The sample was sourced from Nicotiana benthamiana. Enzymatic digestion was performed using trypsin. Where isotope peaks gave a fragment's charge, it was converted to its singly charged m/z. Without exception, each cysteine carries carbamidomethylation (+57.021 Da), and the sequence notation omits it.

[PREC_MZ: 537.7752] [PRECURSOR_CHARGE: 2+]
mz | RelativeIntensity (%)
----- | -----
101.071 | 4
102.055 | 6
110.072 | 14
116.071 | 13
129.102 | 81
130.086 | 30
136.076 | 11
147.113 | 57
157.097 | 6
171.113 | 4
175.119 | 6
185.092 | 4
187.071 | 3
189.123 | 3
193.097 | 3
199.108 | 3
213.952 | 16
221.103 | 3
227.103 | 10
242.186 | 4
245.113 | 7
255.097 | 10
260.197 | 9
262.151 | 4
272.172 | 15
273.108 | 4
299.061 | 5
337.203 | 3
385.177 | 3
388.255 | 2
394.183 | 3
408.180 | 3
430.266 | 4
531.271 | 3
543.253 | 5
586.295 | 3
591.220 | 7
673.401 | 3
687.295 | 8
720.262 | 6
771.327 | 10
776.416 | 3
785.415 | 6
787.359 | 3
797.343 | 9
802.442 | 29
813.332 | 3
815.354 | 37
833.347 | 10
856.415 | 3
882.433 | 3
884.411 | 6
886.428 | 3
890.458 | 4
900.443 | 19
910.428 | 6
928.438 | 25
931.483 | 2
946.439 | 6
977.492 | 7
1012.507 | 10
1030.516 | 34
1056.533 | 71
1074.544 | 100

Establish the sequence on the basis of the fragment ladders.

The precursor ion at m/z 537.7752 carries charge 2+, so its neutral mass is 1073.536 Da.

y ions, from the C-terminus, starting at water plus a proton (19.018):
y1 147.113: +128.095 = K
y2 260.197: +113.084 = L/I
y3 388.255: +128.058 = Q
y5 673.401: +285.146 = tentatively E + R, or V + W, order unknown
y6 802.442: +129.041 = E
y7 931.483: +129.041 = E
Gap between the last y ion and the whole peptide (MH+): 143.06 = T with the terminal +42.01

b series | from N-terminus | start H+ (1.007):
b 273.108: +272.101 = a gap of unknown composition
b 687.295: +414.187 = a gap of unknown composition
b 815.354: +128.059 = Q
b 928.438: +113.084 = L/I
Remainder from the last b ion to MH+ minus water: 128.09 = K

From these steps alone: [Acetyl]-TEE[gap 285.146]QLK. L = Leu or Ile.

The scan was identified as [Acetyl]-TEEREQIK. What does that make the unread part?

285.146 = RE (calculated 285.144)
Calculated mass 1073.535 Da; observed 1073.536 Da.

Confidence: 90%
Explained peaks: 147.113 (y1); 260.197 (y2); 388.255 (y3); 673.401 (y5); 337.203 (y5(2+)); 802.442 (y6); 931.483 (y7); 273.108 (b2); 687.295 (b5); 815.354 (b6); 408.180 (b6(2+)); 928.438 (b7); 129.102 (y1-18); 130.086 (y1-17); 242.186 (y2-18); 785.415 (y6-17); 255.097 (b2-18); 797.343 (b6-18); 910.428 (b7-18); 116.071 (a1); 245.113 (a2); 787.359 (a6); 900.443 (a7); 1074.544 (parent); 543.253 (internal EREQ); 101.071 (imm Q); 102.055 (imm E)